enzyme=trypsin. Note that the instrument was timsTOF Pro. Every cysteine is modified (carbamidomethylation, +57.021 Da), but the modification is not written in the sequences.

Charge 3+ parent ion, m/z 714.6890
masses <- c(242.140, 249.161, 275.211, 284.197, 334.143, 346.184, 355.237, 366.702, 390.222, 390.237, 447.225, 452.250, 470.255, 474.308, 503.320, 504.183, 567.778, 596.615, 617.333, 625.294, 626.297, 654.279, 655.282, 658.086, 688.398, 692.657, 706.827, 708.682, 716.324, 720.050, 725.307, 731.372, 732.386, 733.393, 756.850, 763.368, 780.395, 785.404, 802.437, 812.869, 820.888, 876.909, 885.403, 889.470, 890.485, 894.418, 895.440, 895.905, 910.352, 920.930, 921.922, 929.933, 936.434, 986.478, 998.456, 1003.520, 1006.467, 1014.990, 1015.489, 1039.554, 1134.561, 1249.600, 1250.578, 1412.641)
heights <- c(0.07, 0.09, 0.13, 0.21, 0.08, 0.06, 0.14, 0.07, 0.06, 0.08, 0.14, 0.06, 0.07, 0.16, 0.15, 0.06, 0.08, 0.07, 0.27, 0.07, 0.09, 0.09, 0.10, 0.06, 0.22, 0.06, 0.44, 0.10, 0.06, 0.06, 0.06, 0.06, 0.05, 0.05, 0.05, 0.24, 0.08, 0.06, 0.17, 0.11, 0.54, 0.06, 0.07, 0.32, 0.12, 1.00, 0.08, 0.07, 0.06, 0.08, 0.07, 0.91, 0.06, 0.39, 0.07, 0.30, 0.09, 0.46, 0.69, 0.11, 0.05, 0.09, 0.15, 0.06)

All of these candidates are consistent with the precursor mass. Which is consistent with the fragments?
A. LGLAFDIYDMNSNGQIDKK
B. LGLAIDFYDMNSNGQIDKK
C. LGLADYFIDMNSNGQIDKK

The answer is A, LGLAFDIYDMNSNGQIDKK. b and y ions matched in the spectrum: 22 for A, 19 for B and 19 for C.

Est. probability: 0.99
Explained peaks: 894.418 y15 2+ | 929.933 y16 2+ | 1015.489 y18 2+ isotope | 820.888 y14 2+ | 1014.990 y18 2+ | 706.827 y12 2+ | 986.478 y17 2+ | 889.470 y8 | 1003.520 y9 | 617.333 b6 | 763.368 y13 2+ | 688.398 y6 | 284.197 b3 | 802.437 y7 | 503.320 y4 | 447.225 internal-LAFD | 355.237 b4 | 275.211 y2 | 708.682 parent-H2O 3+ | 1249.600 y11 | 1006.467 y18-NH3 2+ | 920.930 y16-H2O 2+ | 334.143 internal-AFD | 390.237 y3 | 567.778 y10 2+ | 885.403 y15-H2O 2+ | 625.294 y11 2+ | 785.404 y7-NH3 | 1412.641 y12 | 1134.561 y10